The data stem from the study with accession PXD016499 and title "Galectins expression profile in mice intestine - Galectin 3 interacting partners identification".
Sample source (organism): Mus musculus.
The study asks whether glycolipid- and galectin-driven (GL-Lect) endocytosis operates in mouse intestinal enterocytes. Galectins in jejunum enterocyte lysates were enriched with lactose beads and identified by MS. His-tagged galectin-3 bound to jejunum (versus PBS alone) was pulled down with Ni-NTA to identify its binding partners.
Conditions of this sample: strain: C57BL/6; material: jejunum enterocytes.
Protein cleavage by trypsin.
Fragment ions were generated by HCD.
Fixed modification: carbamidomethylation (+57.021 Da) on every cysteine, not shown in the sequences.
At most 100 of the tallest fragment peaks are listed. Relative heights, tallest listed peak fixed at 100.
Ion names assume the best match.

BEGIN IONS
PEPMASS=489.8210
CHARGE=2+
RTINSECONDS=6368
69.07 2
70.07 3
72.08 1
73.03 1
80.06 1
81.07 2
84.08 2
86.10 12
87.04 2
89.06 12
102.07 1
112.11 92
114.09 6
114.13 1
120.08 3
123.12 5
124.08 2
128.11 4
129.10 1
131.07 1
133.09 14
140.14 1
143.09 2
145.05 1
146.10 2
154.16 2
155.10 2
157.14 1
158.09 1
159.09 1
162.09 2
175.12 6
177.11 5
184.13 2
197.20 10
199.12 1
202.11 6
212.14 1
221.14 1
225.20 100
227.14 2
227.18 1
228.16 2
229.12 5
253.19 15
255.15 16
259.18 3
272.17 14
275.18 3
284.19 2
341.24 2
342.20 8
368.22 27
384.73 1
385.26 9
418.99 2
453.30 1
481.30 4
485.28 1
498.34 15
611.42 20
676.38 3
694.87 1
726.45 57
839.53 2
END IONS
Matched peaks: 175.12 y1 +R | 272.17 y2 +P | 385.26 y3 +I | 498.34 y4 +I | 611.42 y5 +L | 726.45 y6 +D | 253.19 b2 +[Delta:H(2)C(2)]-II | 368.22 b3 +D | 481.30 b4 +L | 158.09 y1-NH3 | 255.15 y2-NH3 | 112.11 a1 | 225.20 a2 | 453.30 a4 | 227.18 internal LI | 229.12 internal ID | 342.20 internal IDL | 70.07 imm(P) | 86.10 imm(L/I)
Assignment: [Delta:H(2)C(2)]-IIDLIIPR
Probability: 0.85
Modified residues: an acetaldehyde adduct on the N-terminus | Precursor mass error: +0.1 ppm | Matched intensity: 76% | Bond coverage: 6 of 7